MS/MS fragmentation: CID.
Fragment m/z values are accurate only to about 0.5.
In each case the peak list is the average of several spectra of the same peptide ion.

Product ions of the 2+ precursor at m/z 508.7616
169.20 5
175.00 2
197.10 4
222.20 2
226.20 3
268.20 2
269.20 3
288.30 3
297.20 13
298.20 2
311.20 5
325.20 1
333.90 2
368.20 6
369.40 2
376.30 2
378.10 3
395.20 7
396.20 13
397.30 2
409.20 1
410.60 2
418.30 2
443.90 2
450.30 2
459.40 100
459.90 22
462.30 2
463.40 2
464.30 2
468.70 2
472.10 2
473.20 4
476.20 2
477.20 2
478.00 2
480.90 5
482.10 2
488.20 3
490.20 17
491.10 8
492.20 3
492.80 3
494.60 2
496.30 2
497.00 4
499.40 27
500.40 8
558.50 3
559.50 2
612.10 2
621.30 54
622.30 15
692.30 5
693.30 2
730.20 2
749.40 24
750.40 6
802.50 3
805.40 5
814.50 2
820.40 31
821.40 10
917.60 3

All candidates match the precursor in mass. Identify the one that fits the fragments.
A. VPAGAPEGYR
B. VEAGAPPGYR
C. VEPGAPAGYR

Which one? A, VPAGAPEGYR.

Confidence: secure, 99%
Peak assignments: [(169.20, "a2"), (197.10, "b2"), (297.20, "a4"), (311.20, "y5++"), (368.20, "a5"), (395.20, "y3"), (396.20, "b5"), (397.30, "b5 isotope"), (459.40, "y9++"), (621.30, "y5"), (692.30, "y6"), (693.30, "y6 isotope"), (749.40, "y7"), (750.40, "y7 isotope"), (802.50, "y8-H2O"), (820.40, "y8"), (821.40, "y8 isotope")]